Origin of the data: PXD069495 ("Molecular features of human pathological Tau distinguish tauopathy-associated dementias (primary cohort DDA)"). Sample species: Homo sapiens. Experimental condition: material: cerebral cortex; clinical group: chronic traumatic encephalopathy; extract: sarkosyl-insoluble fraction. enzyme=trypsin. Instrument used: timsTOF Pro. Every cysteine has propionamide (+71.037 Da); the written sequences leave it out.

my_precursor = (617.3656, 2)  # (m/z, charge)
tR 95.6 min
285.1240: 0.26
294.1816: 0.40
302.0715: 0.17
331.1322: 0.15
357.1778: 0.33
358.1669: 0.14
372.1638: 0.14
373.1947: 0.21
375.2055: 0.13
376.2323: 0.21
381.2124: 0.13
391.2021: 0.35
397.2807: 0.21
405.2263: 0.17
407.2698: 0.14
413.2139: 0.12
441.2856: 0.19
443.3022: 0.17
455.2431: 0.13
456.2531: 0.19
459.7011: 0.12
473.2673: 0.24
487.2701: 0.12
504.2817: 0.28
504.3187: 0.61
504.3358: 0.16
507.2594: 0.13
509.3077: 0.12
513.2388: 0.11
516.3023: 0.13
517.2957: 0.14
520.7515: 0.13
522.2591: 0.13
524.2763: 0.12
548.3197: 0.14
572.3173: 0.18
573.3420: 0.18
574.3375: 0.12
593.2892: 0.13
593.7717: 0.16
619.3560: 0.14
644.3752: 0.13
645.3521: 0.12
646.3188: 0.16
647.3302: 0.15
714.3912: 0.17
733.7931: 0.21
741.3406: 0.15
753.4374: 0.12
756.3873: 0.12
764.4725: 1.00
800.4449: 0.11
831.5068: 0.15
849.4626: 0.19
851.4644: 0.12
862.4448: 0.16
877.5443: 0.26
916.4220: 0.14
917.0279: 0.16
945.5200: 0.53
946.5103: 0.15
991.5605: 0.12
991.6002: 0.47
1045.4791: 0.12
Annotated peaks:
- 294.1816: y2
- 357.1778: b3
- 375.2055: NIF internal
- 407.2698: y3
- 504.3187: y4
- 764.4725: y6
- 991.6002: y8
Top candidate: LENIFLPLFK (99%)
Mods: none
Monoisotopic mass: 1232.7169 Da
Intensity explained: 25%
Backbone bonds with an ion: 6 of 9
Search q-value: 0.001
Species: Homo sapiens
Observed mass: 1232.717 Da
Specificity: one end was not made by the enzyme